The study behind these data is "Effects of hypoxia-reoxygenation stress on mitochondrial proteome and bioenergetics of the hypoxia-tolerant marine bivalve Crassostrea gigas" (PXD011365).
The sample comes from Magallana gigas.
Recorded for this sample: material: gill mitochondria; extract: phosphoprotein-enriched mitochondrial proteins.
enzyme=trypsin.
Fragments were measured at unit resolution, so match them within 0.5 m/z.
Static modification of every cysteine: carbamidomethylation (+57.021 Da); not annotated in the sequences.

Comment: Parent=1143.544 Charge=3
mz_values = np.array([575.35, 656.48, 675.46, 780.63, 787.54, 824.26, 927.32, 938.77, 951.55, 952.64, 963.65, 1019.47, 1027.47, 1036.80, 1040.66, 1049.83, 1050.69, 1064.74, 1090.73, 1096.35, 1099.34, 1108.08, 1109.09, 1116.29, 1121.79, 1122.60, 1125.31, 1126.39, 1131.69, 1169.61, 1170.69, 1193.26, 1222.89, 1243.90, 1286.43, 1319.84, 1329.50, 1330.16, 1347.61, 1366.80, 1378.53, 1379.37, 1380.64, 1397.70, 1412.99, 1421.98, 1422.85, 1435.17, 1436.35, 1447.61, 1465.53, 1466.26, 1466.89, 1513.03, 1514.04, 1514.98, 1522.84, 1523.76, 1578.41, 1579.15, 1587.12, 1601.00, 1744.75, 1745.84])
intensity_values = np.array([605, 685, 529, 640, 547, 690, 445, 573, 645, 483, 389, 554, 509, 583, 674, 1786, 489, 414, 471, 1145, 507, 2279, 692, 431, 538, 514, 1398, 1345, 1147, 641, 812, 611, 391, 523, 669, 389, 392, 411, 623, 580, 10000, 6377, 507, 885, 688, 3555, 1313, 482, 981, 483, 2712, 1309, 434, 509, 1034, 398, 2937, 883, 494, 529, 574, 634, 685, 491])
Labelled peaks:
ion	m/z
y(4)	575.35
y(6)	787.54
b(10)-NH3	927.32
y(16)²⁺	938.77
b(11)-H2O	1027.47
y(29)³⁺	1096.35
y(23)²⁺	1330.16
y(24)²⁺	1378.53
y(25)²⁺	1421.98
y(26)²⁺	1465.53
y(27)-H2O²⁺ or y(27)-NH3²⁺	1514.04
y(27)²⁺	1522.84
Putative peptide: AALENSSPSSTTEDYLDSPLSFQ[+0.9840]LSPDFRPR (weak, 50%); else AALEN[+0.9840]SSPSSTTEDYLDSPLSFQLSPDFRPR (very weak, 20%); else anything else (very weak, 30%)
The site of the modification is ambiguous.
Precursor neutral mass: 3427.610 Da